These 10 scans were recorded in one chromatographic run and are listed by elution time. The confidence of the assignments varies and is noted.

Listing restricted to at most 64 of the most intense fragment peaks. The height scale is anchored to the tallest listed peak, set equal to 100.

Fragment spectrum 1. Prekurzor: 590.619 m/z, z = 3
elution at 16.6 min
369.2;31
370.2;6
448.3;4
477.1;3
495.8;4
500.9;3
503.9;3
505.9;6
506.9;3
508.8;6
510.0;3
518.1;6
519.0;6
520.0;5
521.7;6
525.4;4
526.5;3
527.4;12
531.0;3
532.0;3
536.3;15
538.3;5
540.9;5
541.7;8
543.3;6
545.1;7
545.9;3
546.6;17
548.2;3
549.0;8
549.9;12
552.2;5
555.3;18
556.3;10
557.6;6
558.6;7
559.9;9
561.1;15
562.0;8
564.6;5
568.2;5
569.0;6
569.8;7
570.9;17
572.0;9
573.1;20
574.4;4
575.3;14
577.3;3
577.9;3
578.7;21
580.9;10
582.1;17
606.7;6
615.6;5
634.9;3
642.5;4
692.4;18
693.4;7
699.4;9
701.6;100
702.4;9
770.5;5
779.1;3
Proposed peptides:
1) (cam)-RPKEEDTSAGTGDPPR: very weak, 25%
2) RPK(cam)EEDTSAGTGDPPR: very weak, 5%
3) another sequence or form: moderate, 70%
Annotation, assuming the first: 701.6: b13^2+; 369.2: y3; 692.4: b13-H2O^2+; 536.3: b9^2+; 527.4: b9-H2O^2+; 699.4: y7; 370.2: y3 M+1

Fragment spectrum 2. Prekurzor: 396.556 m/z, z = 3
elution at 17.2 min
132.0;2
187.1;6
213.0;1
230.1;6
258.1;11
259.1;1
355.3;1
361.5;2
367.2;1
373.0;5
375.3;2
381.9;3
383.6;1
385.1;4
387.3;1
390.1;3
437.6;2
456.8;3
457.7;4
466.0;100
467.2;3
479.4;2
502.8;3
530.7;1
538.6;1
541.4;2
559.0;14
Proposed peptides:
1) EKEELE(cam)LLK: weak, 60%
2) another sequence or form: weak, 40%
Annotation: 466.0: y7^2+; 559.0: y4; 258.1: b2; 230.1: a2; 187.1: y3^2+; 373.0: y3

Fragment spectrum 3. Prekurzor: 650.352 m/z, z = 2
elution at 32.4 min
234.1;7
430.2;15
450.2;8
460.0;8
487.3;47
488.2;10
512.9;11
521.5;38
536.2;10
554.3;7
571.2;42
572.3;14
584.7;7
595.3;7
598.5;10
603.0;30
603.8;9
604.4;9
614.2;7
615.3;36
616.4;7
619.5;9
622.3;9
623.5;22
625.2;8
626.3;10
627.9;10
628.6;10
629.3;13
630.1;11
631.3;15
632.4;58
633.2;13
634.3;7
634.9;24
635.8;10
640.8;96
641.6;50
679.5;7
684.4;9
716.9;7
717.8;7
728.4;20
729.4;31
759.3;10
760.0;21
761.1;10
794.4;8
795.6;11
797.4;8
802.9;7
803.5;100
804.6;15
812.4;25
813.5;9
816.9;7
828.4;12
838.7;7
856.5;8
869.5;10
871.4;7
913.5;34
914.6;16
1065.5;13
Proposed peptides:
1) GTVQGQLQGPVSK with an M+1 precursor: strong, 90%
Mods: none | Matched intensity: 42%
Annotation: 640.8: precursor-H2O^2+; 487.3: y5; 571.2: b6; 521.5: y10^2+; 615.3: y6; 913.5: y9; 812.4: b8; 728.4: y7; 914.6: y9 M+1; 430.2: y4; 572.3: b6 M+1; 1065.5: b11; 869.5: b9; 488.2: y5 M+1; 684.4: b7; 813.5: b8 M+1; 794.4: b8-H2O; 856.5: y8; 616.4: y6 M+1; 234.1: y2; 554.3: b6-NH3

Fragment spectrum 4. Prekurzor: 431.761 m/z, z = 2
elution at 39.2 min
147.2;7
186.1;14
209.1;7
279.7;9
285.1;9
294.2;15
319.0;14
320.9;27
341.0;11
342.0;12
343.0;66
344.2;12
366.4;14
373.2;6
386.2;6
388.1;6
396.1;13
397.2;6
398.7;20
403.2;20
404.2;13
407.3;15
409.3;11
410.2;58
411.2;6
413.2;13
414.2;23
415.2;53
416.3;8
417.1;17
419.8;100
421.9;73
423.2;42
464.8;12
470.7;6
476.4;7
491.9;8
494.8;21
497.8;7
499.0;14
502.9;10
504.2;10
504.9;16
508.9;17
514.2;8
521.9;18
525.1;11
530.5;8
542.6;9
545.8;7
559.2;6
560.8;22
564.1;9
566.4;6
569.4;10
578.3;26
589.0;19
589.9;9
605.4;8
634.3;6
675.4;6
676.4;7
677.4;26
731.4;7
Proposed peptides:
1) ANVK(carb)IFK: weak, 40%
2) another sequence or form: weak, 60%
Annotation: 677.4: y5; 578.3: y4; 407.3: y3; 294.2: y2; 186.1: b2; 569.4: b5; 285.1: b3; 147.2: y1

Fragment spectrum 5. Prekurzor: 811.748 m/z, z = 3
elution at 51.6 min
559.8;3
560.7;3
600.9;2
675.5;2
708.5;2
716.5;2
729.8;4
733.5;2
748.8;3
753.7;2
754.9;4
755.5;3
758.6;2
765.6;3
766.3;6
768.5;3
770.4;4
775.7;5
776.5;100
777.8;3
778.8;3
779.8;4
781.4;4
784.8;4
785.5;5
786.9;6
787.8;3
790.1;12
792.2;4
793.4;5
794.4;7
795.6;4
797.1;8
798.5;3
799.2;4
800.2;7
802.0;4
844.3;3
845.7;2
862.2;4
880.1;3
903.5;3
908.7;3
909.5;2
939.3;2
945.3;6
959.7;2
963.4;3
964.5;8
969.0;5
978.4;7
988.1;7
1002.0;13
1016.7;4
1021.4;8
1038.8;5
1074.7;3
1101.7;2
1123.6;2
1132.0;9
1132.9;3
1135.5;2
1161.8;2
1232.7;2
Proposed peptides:
1) AVDDSEEGRKLASGNVEVLTQSK with an M+1 precursor: strong, 90%
Mods: none | Matched intensity: 5%
Annotation: 1132.0: y21^2+; 903.5: y8; 675.5: y6; 1232.7: y12

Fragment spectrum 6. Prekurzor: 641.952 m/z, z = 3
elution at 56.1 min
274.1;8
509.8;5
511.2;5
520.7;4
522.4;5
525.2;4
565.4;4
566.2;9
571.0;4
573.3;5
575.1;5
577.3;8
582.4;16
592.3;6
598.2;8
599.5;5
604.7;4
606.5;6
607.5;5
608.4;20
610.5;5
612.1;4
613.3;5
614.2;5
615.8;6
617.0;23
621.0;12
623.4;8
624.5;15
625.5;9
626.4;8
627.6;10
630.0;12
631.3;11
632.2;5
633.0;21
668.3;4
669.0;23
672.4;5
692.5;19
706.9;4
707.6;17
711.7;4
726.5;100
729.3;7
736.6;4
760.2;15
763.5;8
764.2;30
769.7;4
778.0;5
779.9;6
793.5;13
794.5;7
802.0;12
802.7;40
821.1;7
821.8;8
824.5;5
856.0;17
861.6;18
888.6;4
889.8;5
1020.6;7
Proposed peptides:
1) HN(deam)NC(cam)MAEC(cam)LTPTIYAK: very weak, 15%
2) HNN(deam)C(cam)MAEC(cam)LTPTIYAK: very weak, 10%
3) another sequence or form: moderate, 75%
Annotation, assuming the first: 617.0: b10^2+; 692.5: y6; 793.5: y7; 566.2: b9^2+; 598.2: y10^2+; 763.5: b13-H2O^2+; 577.3: y5-H2O; 794.5: y7 M+1; 729.3: b6; 509.8: b8^2+

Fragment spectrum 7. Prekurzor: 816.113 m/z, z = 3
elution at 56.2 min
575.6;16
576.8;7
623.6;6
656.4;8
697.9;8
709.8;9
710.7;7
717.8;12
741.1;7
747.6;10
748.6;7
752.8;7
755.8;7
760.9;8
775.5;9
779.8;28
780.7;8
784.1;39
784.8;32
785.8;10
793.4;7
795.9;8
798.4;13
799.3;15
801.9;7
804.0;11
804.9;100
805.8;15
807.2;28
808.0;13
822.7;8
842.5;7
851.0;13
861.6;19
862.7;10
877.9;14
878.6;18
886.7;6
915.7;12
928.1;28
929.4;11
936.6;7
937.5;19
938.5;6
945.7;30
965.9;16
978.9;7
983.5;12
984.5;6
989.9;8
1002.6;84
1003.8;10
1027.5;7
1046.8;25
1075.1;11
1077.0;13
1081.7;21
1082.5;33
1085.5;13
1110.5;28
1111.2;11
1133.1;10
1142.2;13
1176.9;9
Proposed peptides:
1) (cam)-QVASMTKPTTIIEKNGDTITIK: very weak, 30%
2) another sequence or form: moderate, 70%
Annotation: 1002.6: y18^2+; 1081.7: y20^2+; 861.6: y8; 983.5: b9-H2O; 862.7: y8 M+1; 747.6: y7; 822.7: y15^2+; 793.4: b14^2+; 936.6: b17^2+; 886.7: y16^2+

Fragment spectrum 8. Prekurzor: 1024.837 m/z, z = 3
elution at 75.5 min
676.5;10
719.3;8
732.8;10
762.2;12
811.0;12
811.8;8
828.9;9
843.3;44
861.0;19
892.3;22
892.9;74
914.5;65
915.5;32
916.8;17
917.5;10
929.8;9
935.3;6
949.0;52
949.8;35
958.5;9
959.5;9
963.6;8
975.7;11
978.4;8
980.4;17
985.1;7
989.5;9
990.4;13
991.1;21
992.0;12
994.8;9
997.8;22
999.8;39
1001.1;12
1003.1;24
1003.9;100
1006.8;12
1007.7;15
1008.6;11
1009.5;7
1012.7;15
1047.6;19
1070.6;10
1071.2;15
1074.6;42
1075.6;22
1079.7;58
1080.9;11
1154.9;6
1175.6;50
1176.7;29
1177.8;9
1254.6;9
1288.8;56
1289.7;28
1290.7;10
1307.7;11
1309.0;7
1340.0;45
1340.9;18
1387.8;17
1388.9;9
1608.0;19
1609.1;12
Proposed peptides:
1) KAGHPFM(ox)WNEHLGYVLTC(cam)PSNLGTGLR with an M+1 precursor: moderate, 80%
2) KAGHPFM(ox)WN(deam)EHLGYVLTC(cam)PSNLGTGLR: very weak, 5%
3) another sequence or form: very weak, 15%
Annotation, assuming the first: 892.9: b15^2+; 914.5: y9; 1079.7: b18^2+; 1288.8: y12; 949.0: b16^2+; 1175.6: y11; 1340.0: y23^2+; 843.3: b14^2+; 1074.6: y10; 999.8: b17^2+; 915.5: y9 M+1; 1176.7: y11 M+1; 1289.7: y12 M+1; 1075.6: y10 M+1; 1608.0: y15; 861.0: y16^2+; 1387.8: y13; 1609.1: y15 M+1; 1070.6: b18-H2O^2+; 676.5: b11^2+; 929.8: y17^2+; 1388.9: y13 M+1; 958.5: y25^3+; 985.1: y18-H2O^2+

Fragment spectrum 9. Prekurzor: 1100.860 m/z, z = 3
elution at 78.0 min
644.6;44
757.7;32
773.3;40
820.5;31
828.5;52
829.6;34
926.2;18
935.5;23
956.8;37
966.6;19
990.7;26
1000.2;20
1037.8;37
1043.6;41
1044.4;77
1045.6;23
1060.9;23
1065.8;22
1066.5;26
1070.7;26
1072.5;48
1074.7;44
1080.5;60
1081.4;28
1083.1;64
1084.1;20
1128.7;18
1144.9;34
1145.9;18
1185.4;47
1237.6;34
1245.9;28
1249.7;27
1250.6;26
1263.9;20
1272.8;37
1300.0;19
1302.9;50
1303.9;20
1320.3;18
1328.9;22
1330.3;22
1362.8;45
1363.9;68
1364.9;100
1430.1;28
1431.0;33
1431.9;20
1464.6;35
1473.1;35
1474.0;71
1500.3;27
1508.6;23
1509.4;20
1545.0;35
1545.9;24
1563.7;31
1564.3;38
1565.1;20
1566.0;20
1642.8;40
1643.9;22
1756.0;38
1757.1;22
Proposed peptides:
1) AVLASMDNENM(ox)HTPDIGGQGTTSQAIQDIIR with an M+1 precursor: moderate, 75%
2) another sequence or form: very weak, 25%
Annotation: 828.5: y7; 1302.9: y12; 1185.4: y22^2+; 644.6: y5; 1043.6: y9; 1642.8: b15; 773.3: y15^2+; 1756.0: b16; 956.8: y8; 1473.1: y27^2+; 1545.0: y15; 829.6: y7 M+1; 1144.9: y10; 1431.0: y13; 757.7: y6; 1563.7: b30^2+; 1245.9: y11; 1430.1: y26^2+; 1249.7: y23^2+; 990.7: b19-H2O^2+; 1545.9: y15 M+1; 935.5: b18^2+ or y18^2+; 1328.9: b26^2+; 1643.9: b15 M+1; 1757.1: b16 M+1; 1431.9: y13 M+1; 1303.9: y12 M+1; 1145.9: y10 M+1

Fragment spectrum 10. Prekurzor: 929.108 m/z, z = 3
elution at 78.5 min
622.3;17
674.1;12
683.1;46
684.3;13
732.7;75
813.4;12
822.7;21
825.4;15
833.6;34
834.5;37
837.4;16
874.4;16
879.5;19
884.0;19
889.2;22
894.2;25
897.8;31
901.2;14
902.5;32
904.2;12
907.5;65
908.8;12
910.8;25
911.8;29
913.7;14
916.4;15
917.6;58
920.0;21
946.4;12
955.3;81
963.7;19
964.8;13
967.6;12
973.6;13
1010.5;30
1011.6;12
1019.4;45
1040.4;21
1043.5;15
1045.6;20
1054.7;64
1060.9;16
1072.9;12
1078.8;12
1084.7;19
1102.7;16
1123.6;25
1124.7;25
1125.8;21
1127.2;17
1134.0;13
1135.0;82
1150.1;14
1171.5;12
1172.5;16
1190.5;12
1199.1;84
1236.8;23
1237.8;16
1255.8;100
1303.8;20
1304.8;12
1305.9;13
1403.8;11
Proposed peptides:
1) QFLEC(cam)AQN(deam)QSDVKLC(cam)EGFNEVLR: weak, 40%
2) QFLEC(cam)AQNQ(deam)SDVKLC(cam)EGFNEVLR: weak, 40%
3) another sequence or form: very weak, 20%
Annotation, assuming the first: 1255.8: y21^2+; 1199.1: y20^2+; 1135.0: y19^2+; 955.3: y16^2+; 732.7: y12^2+; 1054.7: y18^2+; 683.1: y11^2+; 1019.4: y17^2+; 834.5: y7; 833.6: y14^2+; 897.8: y15^2+; 1123.6: y9; 1236.8: y10; 963.7: y8; 1237.8: y10 M+1; 964.8: y8 M+1; 1078.8: b18^2+

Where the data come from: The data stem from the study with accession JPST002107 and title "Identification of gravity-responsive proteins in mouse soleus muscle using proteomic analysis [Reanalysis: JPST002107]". This sample is of Mus musculus origin. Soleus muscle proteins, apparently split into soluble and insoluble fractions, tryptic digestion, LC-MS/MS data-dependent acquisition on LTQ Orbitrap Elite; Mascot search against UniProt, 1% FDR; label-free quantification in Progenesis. Proteolysis was carried out with trypsin. Data were collected with CID fragmentation on LTQ Orbitrap Elite. The fragment scans are low resolution (about ±0.5 m/z).